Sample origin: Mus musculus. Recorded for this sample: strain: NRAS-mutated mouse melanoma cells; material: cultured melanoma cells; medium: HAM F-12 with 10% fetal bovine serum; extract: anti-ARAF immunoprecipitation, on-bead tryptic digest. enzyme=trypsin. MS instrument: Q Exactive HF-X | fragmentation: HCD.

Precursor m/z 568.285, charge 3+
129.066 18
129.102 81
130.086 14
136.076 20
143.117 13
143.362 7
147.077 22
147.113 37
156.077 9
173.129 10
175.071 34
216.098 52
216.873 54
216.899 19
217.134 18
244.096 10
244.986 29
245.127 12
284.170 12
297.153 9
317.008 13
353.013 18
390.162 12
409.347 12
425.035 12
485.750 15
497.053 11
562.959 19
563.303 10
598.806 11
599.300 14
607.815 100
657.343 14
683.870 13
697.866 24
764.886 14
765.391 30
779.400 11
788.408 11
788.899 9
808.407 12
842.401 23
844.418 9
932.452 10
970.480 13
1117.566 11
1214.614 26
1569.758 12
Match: SSSQVPFKDNDTLHK - 0.99
Calculated mass: 1701.8322 Da
Backbone bonds with an ion: 9 of 14
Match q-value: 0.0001
Measured neutral mass: 1701.833 Da
Stretches of unproven order: S3-Q4, D9-L13
Annotation: 147.113: y1, 284.170: y2, 842.401: y7, 970.480: y8, 485.750: y8²⁺, 1117.566: y9, 1214.614: y10, 607.815: y10²⁺, 657.343: y11²⁺, 764.886: y13²⁺, 808.407: y14²⁺, 175.071: b2, 390.162: b4, 129.102: y1-H2O, 130.086: y1-NH3, 598.806: y10-H2O²⁺, 599.300: y10-NH3²⁺, 244.096: b3-H2O, 844.418: b8-NH3, 147.077: a2, 216.098: SQ internal, 217.134: PF-CO internal, 245.127: PF internal